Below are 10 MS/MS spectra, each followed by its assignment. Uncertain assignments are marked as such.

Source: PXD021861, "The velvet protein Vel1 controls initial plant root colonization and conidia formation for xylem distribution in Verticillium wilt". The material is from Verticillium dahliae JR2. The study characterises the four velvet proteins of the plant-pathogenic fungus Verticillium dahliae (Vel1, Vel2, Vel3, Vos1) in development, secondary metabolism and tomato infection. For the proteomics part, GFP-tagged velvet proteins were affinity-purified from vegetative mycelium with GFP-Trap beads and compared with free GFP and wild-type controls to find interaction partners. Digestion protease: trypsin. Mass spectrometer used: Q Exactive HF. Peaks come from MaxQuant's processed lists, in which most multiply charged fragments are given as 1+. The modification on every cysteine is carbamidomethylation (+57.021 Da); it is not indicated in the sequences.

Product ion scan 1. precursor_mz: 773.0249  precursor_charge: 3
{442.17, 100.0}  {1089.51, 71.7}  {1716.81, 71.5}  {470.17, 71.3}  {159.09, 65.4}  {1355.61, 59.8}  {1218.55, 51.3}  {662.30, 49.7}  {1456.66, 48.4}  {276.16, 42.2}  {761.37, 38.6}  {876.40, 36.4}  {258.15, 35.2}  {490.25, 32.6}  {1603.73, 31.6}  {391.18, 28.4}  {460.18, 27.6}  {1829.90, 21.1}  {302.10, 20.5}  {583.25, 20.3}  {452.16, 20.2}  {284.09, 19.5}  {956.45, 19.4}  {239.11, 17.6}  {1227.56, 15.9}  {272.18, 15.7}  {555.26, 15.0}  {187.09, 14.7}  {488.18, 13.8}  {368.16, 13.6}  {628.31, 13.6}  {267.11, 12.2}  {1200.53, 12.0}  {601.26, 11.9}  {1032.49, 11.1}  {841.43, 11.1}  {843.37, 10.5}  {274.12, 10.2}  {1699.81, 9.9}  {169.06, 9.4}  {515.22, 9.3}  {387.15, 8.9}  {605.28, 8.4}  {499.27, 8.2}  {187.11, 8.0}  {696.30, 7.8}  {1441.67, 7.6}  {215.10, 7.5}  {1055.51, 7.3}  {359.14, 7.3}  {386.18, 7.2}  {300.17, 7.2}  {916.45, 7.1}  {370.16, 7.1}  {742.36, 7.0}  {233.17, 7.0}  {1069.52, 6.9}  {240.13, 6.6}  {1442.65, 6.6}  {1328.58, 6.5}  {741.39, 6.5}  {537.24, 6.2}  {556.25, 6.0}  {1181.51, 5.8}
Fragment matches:
y2 +EK 276.16
y3 +D 391.18
y4 +V 490.25
y5 +D 605.28
y6 +G 662.30
y7 +V 761.37
y8 +D 876.40
y10 +GV 1032.49
y11 +G 1089.51
y12 +E 1218.55
y13 +H 1355.61
y14 +T 1456.66
y15 +F 1603.73
y16 +L 1716.81
y17 +I 1829.90
b3 +EGD 302.10
b4 +W 488.18
b5 +I 601.26
b13 1441.67
y2-H2O 258.15
y3-H2O^2 187.09
y12-H2O 1200.53
b2-H2O 169.06
b3-H2O 284.09
b4-H2O 470.17
b5-H2O 583.25
a4 460.18
int. VD-CO 187.11
int. VD 215.10
int. TH 239.11
int. HE 267.11
int. WI-CO 272.18
int. WI 300.17
int. GDW 359.14
int. THE 368.16
int. FTH 386.18
int. DVGD 387.15
int. FTHE 515.22
Imm-W 159.09
Assignment: EGDWILFTHEGGVDVGDVDEK
How sure: 99%
Modifications: none
Theoretical neutral mass: 2316.0546 Da
Bonds covered: 16 of 20
Neutral mass: 2316.053 Da
Stretches of unproven order: E1-D3, G12-V13, E20-K21

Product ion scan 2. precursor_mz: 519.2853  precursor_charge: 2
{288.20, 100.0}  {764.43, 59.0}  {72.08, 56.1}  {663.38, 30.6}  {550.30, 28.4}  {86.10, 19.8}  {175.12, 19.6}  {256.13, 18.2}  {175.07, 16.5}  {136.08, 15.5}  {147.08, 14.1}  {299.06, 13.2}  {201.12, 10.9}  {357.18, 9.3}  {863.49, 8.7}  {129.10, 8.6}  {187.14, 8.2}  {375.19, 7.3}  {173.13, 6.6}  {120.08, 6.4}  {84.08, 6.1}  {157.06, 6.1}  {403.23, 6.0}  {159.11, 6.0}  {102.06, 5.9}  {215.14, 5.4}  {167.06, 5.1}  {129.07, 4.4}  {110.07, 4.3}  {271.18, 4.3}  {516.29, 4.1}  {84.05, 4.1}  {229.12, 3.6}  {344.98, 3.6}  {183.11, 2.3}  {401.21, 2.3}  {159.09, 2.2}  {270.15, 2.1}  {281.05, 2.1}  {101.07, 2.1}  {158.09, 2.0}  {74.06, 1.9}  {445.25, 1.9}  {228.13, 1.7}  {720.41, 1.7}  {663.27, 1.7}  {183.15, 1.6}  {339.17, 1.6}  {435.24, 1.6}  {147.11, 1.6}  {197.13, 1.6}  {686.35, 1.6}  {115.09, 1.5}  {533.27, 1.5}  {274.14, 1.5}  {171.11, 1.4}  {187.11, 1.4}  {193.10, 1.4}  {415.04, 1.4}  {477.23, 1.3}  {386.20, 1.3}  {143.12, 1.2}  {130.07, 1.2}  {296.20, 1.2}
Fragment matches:
y1 +R 175.12
y2 +I 288.20
y3 +D 403.23
y4 +F 550.30
y5 +L 663.38
y6 +T 764.43
y7 +V 863.49
b2 +SS 175.07
b3 +V 274.14
b4 +T 375.19
y1-NH3 158.09
y2-NH3 271.18
y3-NH3 386.20
y4-NH3 533.27
b2-H2O 157.06
b3-H2O 256.13
b4-H2O 357.18
a2 147.08
int. SV-CO 159.11
int. VT-CO 173.13
int. VT-H2O 183.11
int. SV 187.11
int. TL-CO 187.14
int. TL-H2O 197.13
int. VT 201.12
int. TL 215.14
int. DI 229.12
Imm-V 72.08
Imm-T 74.06
Imm-L/I 86.10
Imm-F 120.08
Assignment: SSVTLFDIR
How sure: 75%
Close rivals: SSVTIFDLR, 20%
Neutral mass: 1036.556 Da

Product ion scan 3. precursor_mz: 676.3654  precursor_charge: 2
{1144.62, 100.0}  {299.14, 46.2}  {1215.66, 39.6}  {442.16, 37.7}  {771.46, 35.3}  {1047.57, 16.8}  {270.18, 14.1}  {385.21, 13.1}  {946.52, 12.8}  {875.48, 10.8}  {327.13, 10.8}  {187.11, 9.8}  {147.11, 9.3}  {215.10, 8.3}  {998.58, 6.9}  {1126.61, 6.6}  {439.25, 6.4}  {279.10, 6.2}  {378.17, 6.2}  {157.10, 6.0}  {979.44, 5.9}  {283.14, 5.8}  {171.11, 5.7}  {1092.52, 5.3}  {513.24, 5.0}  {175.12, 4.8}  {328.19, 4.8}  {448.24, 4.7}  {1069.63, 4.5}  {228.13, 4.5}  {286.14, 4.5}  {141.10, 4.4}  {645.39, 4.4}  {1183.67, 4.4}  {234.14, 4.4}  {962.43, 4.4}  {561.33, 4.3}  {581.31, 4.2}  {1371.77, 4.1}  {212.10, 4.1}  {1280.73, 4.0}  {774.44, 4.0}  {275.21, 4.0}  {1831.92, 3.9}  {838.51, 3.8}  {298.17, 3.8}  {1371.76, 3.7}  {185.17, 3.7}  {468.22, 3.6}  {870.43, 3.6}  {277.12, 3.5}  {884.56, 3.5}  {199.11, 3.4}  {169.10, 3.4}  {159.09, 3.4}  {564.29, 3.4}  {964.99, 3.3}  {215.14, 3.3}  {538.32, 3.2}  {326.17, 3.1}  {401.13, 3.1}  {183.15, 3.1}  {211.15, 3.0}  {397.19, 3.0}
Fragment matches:
y1 +K 147.11
y7 838.51
b4 401.13
b9 979.44
b10 +I 1092.52
b9-NH3 962.43
Assignment: (-17.03)-QSSDLSHIQIIK
How sure: 60%
Close rivals: none of these, 40%
Neutral mass: 1350.716 Da

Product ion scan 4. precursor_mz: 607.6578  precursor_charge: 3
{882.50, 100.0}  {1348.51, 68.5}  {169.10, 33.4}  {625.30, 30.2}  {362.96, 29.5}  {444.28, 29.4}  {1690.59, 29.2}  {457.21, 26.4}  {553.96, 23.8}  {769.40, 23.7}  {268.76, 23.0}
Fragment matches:
y4 444.28
y9 882.50
b4 457.21
b6 +PA 625.30
Assignment: RDNAPAAATAPAAAQPTVK
How sure: 60%
Close rivals: none of these, 40%
Neutral mass: 1819.952 Da

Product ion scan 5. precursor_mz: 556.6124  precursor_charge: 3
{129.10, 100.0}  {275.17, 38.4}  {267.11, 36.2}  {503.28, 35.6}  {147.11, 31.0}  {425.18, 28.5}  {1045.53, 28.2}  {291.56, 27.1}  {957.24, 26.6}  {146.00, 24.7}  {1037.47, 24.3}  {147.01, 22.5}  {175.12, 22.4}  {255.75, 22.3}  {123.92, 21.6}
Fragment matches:
y1 +K 147.11
y3 +AG 275.17
y5 +ID 503.28
b2 +HE 267.11
b4 +GT 425.18
y1-H2O 129.10
Assignment: HEGTPTGEDIKIDAGK
How sure: 90%
Modifications: none
Theoretical neutral mass: 1666.8162 Da
Bonds covered: 5 of 15
Neutral mass: 1666.815 Da
Stretches of unproven order: H1-E2, G3-T4, P5-K11, I12-D13, A14-G15

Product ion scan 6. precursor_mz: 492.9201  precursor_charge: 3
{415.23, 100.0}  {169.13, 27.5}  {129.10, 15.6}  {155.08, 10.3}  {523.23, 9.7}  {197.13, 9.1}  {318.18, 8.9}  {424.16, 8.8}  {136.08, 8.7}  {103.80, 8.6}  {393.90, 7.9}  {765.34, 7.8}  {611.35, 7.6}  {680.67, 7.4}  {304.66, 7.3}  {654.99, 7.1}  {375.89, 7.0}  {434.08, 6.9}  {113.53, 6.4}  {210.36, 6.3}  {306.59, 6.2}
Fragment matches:
y3 +GNK 318.18
y4 +P 415.23
y6 +PV 611.35
b5 523.23
b7 +IE 765.34
a2 129.10
int. PG 155.08
int. PV-CO 169.13
int. PV 197.13
int. GDHN 424.16
Assignment: VGDHNIETPVPGNK
How sure: 90%
Modifications: none
Theoretical neutral mass: 1475.7369 Da
Bonds covered: 5 of 13
Neutral mass: 1475.738 Da
Stretches of unproven order: V1-N5, I6-E7, P9-V10, G12-K14

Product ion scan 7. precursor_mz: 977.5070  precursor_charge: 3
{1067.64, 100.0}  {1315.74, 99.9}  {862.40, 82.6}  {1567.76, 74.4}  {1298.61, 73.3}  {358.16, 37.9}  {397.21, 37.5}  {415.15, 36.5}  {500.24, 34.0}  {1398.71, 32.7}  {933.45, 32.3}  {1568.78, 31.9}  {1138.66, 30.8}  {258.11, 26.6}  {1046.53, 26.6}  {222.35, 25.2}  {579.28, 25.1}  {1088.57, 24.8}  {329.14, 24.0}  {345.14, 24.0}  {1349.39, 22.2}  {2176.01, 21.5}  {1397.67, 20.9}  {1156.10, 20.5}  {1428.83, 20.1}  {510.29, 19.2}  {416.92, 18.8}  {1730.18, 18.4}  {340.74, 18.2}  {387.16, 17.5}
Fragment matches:
y5 579.28
y8 +PAD 862.40
y9 +A 933.45
y10 +L 1046.53
y12 +HD 1298.61
y13 +V 1397.67
y15 +GL 1567.76
y21^2 1088.57
b3 +LED 358.16
b5 +AA 500.24
int. DAA 258.11
int. DAAA 329.14
int. PLAD 397.21
int. PLADL 510.29
Assignment: LEDAAALAPLADLVGLVHDLAPADFAADR
How sure: 90%
Modifications: none
Theoretical neutral mass: 2929.5185 Da
Bonds covered: 10 of 28
Neutral mass: 2929.499 Da
Stretches of unproven order: L1-D3, A6-A8, P9-V14, G15-L16, H18-D19, P22-D24, F25-R29

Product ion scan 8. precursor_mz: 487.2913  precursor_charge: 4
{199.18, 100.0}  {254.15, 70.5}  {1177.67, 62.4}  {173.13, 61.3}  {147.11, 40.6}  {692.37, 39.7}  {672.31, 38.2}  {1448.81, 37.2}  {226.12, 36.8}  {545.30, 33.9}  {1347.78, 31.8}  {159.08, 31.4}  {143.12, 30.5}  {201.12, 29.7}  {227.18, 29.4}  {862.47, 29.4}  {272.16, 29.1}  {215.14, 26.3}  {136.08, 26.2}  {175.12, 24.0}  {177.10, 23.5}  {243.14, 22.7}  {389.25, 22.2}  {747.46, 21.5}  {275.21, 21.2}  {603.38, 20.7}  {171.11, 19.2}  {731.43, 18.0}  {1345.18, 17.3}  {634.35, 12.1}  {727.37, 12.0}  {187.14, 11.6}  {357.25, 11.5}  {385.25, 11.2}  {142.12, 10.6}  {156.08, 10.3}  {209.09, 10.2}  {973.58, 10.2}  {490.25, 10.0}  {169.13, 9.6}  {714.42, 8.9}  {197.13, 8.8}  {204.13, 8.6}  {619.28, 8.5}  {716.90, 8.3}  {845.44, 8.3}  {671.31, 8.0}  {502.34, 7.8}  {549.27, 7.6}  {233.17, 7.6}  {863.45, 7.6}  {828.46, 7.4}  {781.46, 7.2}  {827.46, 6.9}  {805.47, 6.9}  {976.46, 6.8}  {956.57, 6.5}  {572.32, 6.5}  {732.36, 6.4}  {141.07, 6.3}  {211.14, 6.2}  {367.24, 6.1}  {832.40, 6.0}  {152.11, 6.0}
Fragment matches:
y1 +K 147.11
y2 +K 275.21
y3 +N 389.25
y4 +I 502.34
y5 +T 603.38
y10 1177.67
y12 +GL 1347.78
y13 +T 1448.81
y14^2 +L 781.46
b2 +AS 159.08
b3 +L 272.16
b4 +I 385.25
b10 973.58
y6-NH3 714.42
b2-H2O 141.07
b3-H2O 254.15
b4-H2O 367.24
a4 357.25
Assignment: ASLILTGLGFNKQTINKK
How sure: 99%
Modifications: none
Theoretical neutral mass: 1945.1360 Da
Bonds covered: 12 of 17
Neutral mass: 1945.136 Da
Stretches of unproven order: A1-S2, G7-L8, G9-F10, N11-Q13

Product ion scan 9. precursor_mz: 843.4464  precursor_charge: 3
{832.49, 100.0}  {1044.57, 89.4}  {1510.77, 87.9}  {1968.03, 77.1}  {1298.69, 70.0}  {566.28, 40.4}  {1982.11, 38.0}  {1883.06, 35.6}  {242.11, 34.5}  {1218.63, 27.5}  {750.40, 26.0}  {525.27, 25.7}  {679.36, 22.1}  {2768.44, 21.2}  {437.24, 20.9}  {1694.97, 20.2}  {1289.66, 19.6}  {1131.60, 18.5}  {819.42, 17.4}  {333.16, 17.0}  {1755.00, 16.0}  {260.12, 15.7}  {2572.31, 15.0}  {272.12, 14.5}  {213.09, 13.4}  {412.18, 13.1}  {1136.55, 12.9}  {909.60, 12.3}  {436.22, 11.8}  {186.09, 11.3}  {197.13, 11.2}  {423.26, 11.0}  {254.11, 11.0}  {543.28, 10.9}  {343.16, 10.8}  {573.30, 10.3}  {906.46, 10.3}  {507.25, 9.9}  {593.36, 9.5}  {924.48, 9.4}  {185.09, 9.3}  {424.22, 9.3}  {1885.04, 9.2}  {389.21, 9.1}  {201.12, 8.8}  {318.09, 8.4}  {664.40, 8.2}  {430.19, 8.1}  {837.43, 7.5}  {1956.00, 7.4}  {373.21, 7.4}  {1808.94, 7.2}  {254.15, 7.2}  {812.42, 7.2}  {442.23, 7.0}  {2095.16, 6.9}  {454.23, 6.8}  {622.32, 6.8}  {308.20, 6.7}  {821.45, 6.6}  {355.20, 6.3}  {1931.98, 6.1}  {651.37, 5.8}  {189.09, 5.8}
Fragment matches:
y3 +YIK 423.26
y5 +GL 593.36
y6 +A 664.40
y8 +PA 832.49
y10 +PD 1044.57
y11 +S 1131.60
y12 +S 1218.63
y13 +A 1289.66
y19 1968.03
b2 +ST 189.09
b3-H2O 272.12
b4-H2O 343.16
b5-H2O 430.19
b6-H2O 543.28
precursor-H2O^3 837.43
int. TAS-H2O 242.11
int. TAS 260.12
int. LPP 308.20
int. TASL 373.21
int. PPLE 437.24
int. PAAGLY 573.30
int. PPLEEL 679.36
Assignment: STTASLPPLEELASSPDPAAGLYIK
How sure: 90%
Modifications: none
Theoretical neutral mass: 2527.3058 Da
Bonds covered: 10 of 24
Neutral mass: 2527.317 Da
Stretches of unproven order: S1-T2, T3-L6, P7-L12, P16-D17, P18-A19, G21-L22, Y23-K25

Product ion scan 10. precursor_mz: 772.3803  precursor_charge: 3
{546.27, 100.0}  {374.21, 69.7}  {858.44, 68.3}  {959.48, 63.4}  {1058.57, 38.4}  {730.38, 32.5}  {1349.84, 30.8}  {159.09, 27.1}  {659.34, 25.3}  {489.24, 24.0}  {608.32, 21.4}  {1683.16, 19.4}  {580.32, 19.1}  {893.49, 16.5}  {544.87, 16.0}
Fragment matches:
y3 +AQR 374.21
y4 +D 489.24
y5 +G 546.27
y6 +I 659.34
y7 +A 730.38
y9 +GA 858.44
y10 +T 959.48
y11 +V 1058.57
Imm-W 159.09
Assignment: GYDGWAPWGPGIVTGAAIGDAQR
How sure: 90%
Modifications: none
Theoretical neutral mass: 2314.1131 Da
Bonds covered: 8 of 22
Neutral mass: 2314.119 Da
Stretches of unproven order: G1-I12, G15-A16, A21-R23